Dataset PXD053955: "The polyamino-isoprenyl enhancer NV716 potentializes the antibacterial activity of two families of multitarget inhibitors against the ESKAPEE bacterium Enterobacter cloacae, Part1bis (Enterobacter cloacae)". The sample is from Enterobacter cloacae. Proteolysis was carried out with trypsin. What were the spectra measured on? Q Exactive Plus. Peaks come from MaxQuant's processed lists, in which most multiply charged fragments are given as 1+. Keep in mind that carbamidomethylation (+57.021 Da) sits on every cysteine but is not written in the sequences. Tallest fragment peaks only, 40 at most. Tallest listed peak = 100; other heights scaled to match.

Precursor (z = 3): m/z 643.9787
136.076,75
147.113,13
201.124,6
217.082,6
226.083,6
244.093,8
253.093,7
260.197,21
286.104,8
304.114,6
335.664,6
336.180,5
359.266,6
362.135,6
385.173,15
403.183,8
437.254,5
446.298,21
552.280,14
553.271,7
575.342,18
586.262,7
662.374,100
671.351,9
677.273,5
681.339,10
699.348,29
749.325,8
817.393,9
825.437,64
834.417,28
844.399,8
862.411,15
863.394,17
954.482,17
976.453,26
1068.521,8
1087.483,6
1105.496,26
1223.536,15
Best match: LSVHDFYNEYSESVIK [confident]
Monoisotopic mass: 1928.9156 Da
Precursor error: -0.7 ppm
Cleavages seen: 13 of 15
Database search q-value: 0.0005
Source protein: DEAD/DEAH box helicase family protein (HWQ14_10605, A0A7H8UE78)
Location: 826-841
Precursor neutral mass: 1928.914 Da
Peak assignments: 136.076: Imm-Y, 147.113: y1+, 201.124: b2+, 217.082: int(SE), 226.083: int(NE-H2O), 244.093: int(NE), 253.093: int(HD), 260.197: y2+, 286.104: int(SES-H2O), 304.114: int(SES), 359.266: y3+, 403.183: int(SESV), 437.254: b4+, 446.298: y4+, 552.280: b5+, 575.342: y5+, 662.374: y6+, 671.351: a6+, 681.339: b6-H2O+, 699.348: b6+, 825.437: y7+, 834.417: a7+, 844.399: b7-H2O+, 862.411: b7+, 954.482: y8+, 976.453: b8+, 1068.521: y9+, 1087.483: b9-H2O+, 1105.496: b9+